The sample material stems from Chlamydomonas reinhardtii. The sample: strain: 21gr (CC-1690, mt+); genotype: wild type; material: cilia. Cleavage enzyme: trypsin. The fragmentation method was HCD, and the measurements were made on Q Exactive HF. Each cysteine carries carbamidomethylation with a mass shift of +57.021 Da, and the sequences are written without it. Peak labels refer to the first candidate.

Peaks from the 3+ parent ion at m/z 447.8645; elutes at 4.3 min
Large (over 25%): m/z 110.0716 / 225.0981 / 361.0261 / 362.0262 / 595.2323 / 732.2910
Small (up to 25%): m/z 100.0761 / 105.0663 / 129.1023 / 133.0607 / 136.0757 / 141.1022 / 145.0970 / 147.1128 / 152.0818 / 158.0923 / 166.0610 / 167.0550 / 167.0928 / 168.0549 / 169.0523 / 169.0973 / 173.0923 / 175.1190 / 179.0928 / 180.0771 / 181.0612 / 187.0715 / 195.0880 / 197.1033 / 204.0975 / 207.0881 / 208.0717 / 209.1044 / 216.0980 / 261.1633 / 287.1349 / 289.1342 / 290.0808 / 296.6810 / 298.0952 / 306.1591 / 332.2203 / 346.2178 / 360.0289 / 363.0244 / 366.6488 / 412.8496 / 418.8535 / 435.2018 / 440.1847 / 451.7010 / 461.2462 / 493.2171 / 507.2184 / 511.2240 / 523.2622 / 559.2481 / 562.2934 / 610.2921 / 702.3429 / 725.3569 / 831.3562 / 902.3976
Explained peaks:
| m/z | ion |
|---|---|
| 175.12 | y1 +R |
| 306.16 | y2 +M |
| 435.20 | y3 +E |
| 595.23 | y4 +C |
| 732.29 | y5 +H |
| 366.65 | y5++ |
| 831.36 | y6 +V |
| 902.40 | y7 +A |
| 451.70 | y7++ |
| 559.25 | y9++ +SQ |
| 418.85 | y10+++ +H |
| 225.10 | b2 +SH |
| 440.18 | b4 +SQ |
| 511.22 | b5 +A |
| 610.29 | b6 +V |
| 158.09 | y1-NH3 |
| 289.13 | y2-NH3 |
| 507.22 | y8-NH3++ |
| 207.09 | b2-H2O |
| 493.22 | b5-H2O |
| 197.10 | a2 |
| 216.10 | internal-SQ |
| 287.13 | internal-SQA |
| 290.08 | internal-CE |
| 298.10 | internal-HC |
| 110.07 | imm(H) |
Top candidate: SHSQAVHCEMR
ID confidence: firm
PTMs: only the fixed ones
Chemical formula: C52H84N20O18S2
Theoretical neutral mass: 1340.5714 Da
Precursor error: +0.2 ppm
Explained intensity: 56%
Cleavages seen: 9 of 10
Source protein: Flagellar associated protein (CHLRE_16g654150v5, A0A2K3CT22)
Location: 375-385
Observed mass: 1340.572 Da
Residues whose order the peaks leave open: S3-Q4